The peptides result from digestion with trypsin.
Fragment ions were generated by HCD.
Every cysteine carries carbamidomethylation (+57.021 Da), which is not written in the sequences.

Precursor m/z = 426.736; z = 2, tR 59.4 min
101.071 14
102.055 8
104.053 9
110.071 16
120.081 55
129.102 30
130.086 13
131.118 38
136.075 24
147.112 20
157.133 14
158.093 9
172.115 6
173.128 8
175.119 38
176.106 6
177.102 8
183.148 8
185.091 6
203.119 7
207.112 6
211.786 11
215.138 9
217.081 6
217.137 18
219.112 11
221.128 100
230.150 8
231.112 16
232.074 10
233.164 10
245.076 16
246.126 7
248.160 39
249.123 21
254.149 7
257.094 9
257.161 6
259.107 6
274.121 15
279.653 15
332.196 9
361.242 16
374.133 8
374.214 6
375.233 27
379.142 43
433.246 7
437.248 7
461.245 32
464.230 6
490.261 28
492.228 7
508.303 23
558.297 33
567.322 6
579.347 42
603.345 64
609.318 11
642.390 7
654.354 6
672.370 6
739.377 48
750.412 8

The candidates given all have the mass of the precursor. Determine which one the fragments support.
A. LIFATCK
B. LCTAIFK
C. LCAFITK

C, LCAFITK. How many b and y ions match? 2 for A, 4 for B and 7 for C.

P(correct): 0.95
Could also be: LCAFLTK - 0.05
Assigned peaks for the first candidate:
* 147.112 = y1
* 248.160 = y2
* 361.242 = y3
* 579.347 = y5
* 739.377 = y6
* 274.121 = b2
* 492.228 = b4
* 129.102 = y1-H2O
* 130.086 = y1-NH3
* 230.150 = y2-H2O
* 246.126 = a2
* 464.230 = a4
* 332.196 = internal-AFI
* 379.142 = internal-CAF
* 433.246 = internal-AFIT
* 120.081 = immonium F